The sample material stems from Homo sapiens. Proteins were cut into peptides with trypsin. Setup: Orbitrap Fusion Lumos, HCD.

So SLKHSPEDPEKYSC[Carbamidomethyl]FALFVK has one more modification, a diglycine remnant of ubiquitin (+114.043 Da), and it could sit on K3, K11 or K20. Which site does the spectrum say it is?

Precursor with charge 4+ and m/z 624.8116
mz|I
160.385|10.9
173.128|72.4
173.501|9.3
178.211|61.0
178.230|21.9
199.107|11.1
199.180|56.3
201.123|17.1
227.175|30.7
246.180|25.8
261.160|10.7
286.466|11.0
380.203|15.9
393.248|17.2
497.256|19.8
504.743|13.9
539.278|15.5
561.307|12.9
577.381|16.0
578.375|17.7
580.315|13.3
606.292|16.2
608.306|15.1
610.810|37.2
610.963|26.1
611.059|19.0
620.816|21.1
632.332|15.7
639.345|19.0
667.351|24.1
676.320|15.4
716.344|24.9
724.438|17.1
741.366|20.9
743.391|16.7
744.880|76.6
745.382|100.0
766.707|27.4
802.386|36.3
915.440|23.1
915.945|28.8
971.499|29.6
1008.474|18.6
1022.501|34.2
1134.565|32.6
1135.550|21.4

The modification resides on K3; written in full, SLK[GG]HSPEDPEKYSC[Carbamidomethyl]FALFVK. Putting the modification on K3 matches b5 at 667.351, y12^2 at 744.880 and y13^2 at 802.386; putting it on K11 does not. It is K3, and not K20, that fits y12^2 at 744.880, y13^2 at 802.386 and y9 at 1134.565.

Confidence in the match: confident, 99%
Ion assignments: 173.13 (a2) | 201.12 (b2) | 246.18 (y2) | 393.25 (y3) | 504.74 (b8^2) | 580.32 (b4) | 667.35 (b5) | 724.44 (y6) | 744.88 (y12^2) | 745.38 (y12^2 iso1) | 802.39 (y13^2) | 915.44 (y15^2) | 915.95 (y15^2 iso1) | 971.50 (y8) | 1008.47 (b8) | 1134.57 (y9)